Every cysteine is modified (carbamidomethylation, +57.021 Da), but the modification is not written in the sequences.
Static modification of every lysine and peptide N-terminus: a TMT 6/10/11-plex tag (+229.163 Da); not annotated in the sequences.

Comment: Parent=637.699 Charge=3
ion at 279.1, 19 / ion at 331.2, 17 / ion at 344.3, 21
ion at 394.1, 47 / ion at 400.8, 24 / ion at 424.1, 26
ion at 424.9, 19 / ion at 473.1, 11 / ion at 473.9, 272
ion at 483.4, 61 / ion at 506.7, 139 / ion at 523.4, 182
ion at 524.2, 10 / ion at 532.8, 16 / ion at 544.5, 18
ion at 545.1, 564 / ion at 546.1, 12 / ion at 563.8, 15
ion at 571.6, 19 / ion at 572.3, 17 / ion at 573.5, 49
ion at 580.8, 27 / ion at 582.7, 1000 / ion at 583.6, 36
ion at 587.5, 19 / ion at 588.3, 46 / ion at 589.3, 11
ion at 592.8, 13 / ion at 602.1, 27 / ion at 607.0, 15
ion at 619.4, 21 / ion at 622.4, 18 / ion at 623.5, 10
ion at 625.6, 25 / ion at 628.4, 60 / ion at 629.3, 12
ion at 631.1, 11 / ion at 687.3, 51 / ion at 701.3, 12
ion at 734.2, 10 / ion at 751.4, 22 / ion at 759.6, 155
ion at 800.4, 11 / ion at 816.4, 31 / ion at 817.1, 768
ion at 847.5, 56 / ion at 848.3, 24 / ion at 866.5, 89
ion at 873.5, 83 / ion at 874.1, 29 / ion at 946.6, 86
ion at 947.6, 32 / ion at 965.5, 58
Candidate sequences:
* LFDELVVDKDLF	near certain, 99%
Formula: C85[13C]8H145N15[15N]2O25 | Monoisotopic mass: 1910.0807 Da | Cleavages seen: 7 of 11 | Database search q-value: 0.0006
Peak identities:
ion at 279.1, 19 n/a / ion at 331.2, 17 n/a / ion at 344.3, 21 n/a
ion at 394.1, 47 y3 / ion at 400.8, 24 n/a / ion at 424.1, 26 n/a
ion at 424.9, 19 n/a / ion at 473.1, 11 n/a / ion at 473.9, 272 b6^2
ion at 483.4, 61 y6^2 / ion at 506.7, 139 n/a / ion at 523.4, 182 b7^2
ion at 524.2, 10 n/a / ion at 532.8, 16 n/a / ion at 544.5, 18 n/a
ion at 545.1, 564 n/a / ion at 546.1, 12 n/a / ion at 563.8, 15 n/a
ion at 571.6, 19 n/a / ion at 572.3, 17 n/a / ion at 573.5, 49 n/a
ion at 580.8, 27 n/a / ion at 582.7, 1000 n/a / ion at 583.6, 36 n/a
ion at 587.5, 19 n/a / ion at 588.3, 46 n/a / ion at 589.3, 11 n/a
ion at 592.8, 13 n/a / ion at 602.1, 27 n/a / ion at 607.0, 15 n/a
ion at 619.4, 21 n/a / ion at 622.4, 18 n/a / ion at 623.5, 10 n/a
ion at 625.6, 25 n/a / ion at 628.4, 60 n/a / ion at 629.3, 12 n/a
ion at 631.1, 11 n/a / ion at 687.3, 51 n/a / ion at 701.3, 12 n/a
ion at 734.2, 10 n/a / ion at 751.4, 22 y4 / ion at 759.6, 155 b9^2
ion at 800.4, 11 n/a / ion at 816.4, 31 n/a / ion at 817.1, 768 b10^2
ion at 847.5, 56 b5 / ion at 848.3, 24 b5 13C / ion at 866.5, 89 y5
ion at 873.5, 83 b11^2 / ion at 874.1, 29 n/a / ion at 946.6, 86 b6
ion at 947.6, 32 b6 13C / ion at 965.5, 58 y6

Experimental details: The sample was obtained from Rattus norvegicus. Sample details: strain: Han Wistar (RjHan:WI); time: 12 weeks on diet; diet: CDAA and CSAA animals mixed in one TMT plex. Protein digestion was performed with trypsin. MS2 spectra: CID, acquired on Orbitrap Fusion Lumos. MS2 resolution: low (0.5 m/z tolerance).